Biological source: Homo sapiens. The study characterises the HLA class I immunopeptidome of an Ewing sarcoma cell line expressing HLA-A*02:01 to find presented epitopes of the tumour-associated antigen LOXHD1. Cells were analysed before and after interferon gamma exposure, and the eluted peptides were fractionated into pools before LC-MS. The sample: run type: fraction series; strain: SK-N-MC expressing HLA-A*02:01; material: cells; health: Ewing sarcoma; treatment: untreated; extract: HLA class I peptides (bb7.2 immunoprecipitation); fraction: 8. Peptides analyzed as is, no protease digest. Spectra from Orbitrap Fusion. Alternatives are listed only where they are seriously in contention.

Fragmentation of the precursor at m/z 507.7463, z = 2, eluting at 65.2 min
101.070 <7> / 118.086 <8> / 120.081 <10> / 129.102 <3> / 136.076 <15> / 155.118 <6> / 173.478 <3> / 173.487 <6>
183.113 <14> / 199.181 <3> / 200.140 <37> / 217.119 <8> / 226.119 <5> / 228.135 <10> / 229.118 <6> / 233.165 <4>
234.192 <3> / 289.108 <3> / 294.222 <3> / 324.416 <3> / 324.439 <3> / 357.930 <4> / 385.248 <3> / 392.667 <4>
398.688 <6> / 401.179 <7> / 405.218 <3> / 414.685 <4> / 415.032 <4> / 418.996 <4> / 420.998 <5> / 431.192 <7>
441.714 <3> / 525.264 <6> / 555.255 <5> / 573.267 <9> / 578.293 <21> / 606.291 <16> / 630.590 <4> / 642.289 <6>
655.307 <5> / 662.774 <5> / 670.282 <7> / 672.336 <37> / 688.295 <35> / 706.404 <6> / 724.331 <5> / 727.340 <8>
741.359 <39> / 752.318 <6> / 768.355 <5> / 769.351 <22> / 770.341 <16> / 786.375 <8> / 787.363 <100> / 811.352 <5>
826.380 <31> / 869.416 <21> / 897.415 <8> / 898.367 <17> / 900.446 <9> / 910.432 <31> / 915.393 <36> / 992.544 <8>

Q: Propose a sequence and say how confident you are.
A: NLVDSSGHSV (0.99)

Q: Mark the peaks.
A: 118.086: y1, 573.267: y6, 688.295: y7, 787.363: y8, 900.446: y9, 228.135: b2, 897.415: b9, 555.255: y6-H2O, 670.282: y7-H2O, 769.351: y8-H2O, 655.307: b7-H2O, 200.140: a2, 869.416: a9

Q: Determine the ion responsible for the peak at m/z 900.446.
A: Peak m/z 900.446 -> y9: the last 9 residues (LVDSSGHSV), charge 1+.

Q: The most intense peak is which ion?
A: m/z 787.363 is assigned as y8, that is, the last 8 residues (VDSSGHSV), charge 1+.

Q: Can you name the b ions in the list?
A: b2 and b9.